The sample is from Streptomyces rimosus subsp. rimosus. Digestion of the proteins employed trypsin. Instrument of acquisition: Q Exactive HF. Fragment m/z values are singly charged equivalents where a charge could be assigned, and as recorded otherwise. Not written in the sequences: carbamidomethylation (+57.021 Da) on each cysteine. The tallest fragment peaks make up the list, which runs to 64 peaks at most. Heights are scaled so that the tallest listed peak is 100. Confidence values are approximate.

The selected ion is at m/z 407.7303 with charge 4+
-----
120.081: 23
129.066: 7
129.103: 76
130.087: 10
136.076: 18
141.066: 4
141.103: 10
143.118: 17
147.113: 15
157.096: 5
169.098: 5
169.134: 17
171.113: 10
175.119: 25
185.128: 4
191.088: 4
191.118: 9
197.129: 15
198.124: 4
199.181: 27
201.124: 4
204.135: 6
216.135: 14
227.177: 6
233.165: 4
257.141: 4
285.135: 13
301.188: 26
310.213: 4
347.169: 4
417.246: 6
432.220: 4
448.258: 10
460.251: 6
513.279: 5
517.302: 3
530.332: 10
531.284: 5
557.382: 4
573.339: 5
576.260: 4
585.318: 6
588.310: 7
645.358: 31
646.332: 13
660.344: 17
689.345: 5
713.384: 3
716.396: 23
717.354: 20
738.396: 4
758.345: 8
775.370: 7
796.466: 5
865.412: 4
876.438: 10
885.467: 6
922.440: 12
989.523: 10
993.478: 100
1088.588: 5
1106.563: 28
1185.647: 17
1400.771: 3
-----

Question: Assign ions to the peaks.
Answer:
129.10 y(1)-H2O
301.19 y(3)
120.08 F immonium
136.08 Y immonium
1185.65 y(10)
147.11 y(1)
989.52 y(8)
130.09 y(1)-NH3
876.44 y(7)
448.26 y(4)
129.07 b(2)
204.14 y(2)
585.32 y(5)
1088.59 y(9)
310.21 internal-PVL
576.26 internal-YQHF
738.40 internal-PVLYQH
1400.77 y(12)

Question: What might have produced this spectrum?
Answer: AGVSKPVLYQHFPGK
Estimated probability: 99%

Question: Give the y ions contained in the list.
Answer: y1, y2, y3, y4, y5, y7, y8, y9, y10 and y12.

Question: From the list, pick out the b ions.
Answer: b2.